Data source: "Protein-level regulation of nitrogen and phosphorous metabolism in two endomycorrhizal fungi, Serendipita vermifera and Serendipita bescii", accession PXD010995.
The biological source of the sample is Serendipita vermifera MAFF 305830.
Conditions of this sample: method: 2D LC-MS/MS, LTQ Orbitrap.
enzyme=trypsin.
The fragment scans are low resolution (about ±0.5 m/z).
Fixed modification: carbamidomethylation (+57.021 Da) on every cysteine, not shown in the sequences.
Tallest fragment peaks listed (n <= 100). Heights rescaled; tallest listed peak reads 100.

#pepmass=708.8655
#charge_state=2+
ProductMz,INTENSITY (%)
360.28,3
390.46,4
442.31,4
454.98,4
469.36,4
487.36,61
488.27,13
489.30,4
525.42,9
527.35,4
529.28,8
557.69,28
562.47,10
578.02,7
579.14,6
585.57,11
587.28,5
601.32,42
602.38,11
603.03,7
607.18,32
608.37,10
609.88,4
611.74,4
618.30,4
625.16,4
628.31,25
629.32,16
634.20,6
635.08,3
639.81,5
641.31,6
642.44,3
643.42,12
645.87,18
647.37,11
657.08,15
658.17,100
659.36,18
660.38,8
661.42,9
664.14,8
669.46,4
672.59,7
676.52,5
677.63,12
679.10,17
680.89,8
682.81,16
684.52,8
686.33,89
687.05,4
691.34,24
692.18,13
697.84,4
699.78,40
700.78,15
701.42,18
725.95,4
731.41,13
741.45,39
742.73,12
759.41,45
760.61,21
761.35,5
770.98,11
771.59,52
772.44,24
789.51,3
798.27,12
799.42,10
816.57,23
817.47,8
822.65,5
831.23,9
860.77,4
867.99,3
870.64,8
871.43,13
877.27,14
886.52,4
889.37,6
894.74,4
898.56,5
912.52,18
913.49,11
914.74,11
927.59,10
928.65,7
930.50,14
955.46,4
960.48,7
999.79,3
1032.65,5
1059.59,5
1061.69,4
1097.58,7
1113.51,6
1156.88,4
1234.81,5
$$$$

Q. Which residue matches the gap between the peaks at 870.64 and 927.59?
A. Spacing 56.95 -> glycine (G), residue mass 57.02.

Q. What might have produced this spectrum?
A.
#1 GFVGEGVLGNPNTR 0.99

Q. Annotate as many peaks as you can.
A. 469.36 -> y4-H2O, 487.36 -> y4, 488.27 -> y4 13C, 529.28 -> b6-H2O, 601.32 -> y5, 602.38 -> y5 13C, 607.18 -> y12++, 628.31 -> b7-H2O, 641.31 -> y6-NH3, 642.44 -> y6-NH3 13C, 658.17 -> y6, 659.36 -> y6 13C, 699.78 -> precursor-H2O++, 741.45 -> b8-H2O, 759.41 -> b8, 760.61 -> b8 13C, 771.59 -> y7, 772.44 -> y7 13C, 816.57 -> b9, 817.47 -> b9 13C, 870.64 -> y8, 912.52 -> b10-H2O, 927.59 -> y9, 928.65 -> y9 13C, 930.50 -> b10